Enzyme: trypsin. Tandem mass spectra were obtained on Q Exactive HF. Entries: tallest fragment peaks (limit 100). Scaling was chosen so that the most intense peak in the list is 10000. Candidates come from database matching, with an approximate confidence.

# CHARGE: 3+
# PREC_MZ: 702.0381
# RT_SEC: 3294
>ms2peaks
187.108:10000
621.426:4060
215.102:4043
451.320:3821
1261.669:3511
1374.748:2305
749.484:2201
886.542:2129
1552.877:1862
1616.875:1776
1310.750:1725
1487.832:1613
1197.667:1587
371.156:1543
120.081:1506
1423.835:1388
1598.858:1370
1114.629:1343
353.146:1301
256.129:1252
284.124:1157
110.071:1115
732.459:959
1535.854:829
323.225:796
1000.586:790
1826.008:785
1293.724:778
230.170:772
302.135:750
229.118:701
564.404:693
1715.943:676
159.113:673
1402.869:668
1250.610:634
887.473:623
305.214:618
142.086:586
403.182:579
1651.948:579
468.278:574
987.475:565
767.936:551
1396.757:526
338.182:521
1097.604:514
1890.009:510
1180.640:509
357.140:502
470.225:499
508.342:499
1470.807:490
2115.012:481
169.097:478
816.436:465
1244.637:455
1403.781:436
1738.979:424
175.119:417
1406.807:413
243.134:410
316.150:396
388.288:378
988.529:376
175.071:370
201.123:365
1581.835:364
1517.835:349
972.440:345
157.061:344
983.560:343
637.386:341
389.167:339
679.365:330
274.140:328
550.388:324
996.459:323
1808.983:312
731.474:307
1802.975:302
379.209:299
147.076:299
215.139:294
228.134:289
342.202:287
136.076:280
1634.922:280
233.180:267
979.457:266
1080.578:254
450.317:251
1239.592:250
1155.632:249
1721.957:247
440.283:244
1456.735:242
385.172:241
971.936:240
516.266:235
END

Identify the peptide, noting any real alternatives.
DVSSVELLM[Oxidation]NNHQGIK[TMTpro]
Certainty: 0.99
Other possibilities: none

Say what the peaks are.
110.07 immonium H, 147.08 internal SS-CO, 157.06 internal SS-H2O, 175.07 internal SS, 187.11 a2, 201.12 internal VE-CO, 215.10 b2, 215.14 internal EL-CO, 229.12 internal VE, 243.13 internal EL, 274.14 a3, 284.12 b3-H2O, 302.14 b3, 305.21 intact tag, 316.15 internal SVE, 342.20 internal VEL, 371.16 b4-H2O, 389.17 b4, 403.18 internal SSVE, 451.32 y1, 470.23 b5-H2O, 564.40 y2, 621.43 y3, 679.37 y9-NH3(2+), 731.47 y4-H2O, 732.46 y4-NH3, 749.48 y4, 886.54 y5, 983.56 y6-NH3, 1000.59 y6, 1097.60 y7-NH3, 1114.63 y7, 1197.67 y8-CH4SO, 1244.64 y8-NH3, 1261.67 y8, 1310.75 y9-CH4SO, 1374.75 y9, 1423.84 y10-CH4SO, 1470.81 y10-NH3, 1487.83 y10, 1552.88 y11-CH4SO, 1598.86 y11-H2O, 1616.88 y11, 1651.95 y12-CH4SO, 1715.94 y12, 1738.98 y13-CH4SO, 1802.98 y13, 1826.01 y14-CH4SO, 1890.01 y14

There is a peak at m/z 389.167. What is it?
m/z 389.167 is labelled b4, which refers to the first 4 residues (DVSS), charge 1+.

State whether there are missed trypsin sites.
No site was missed.

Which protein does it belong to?
Spectrin beta chain (Sptbn1, A6JQC5), residues 1942 to 1957; the same sequence is also encoded elsewhere (other genes: 1).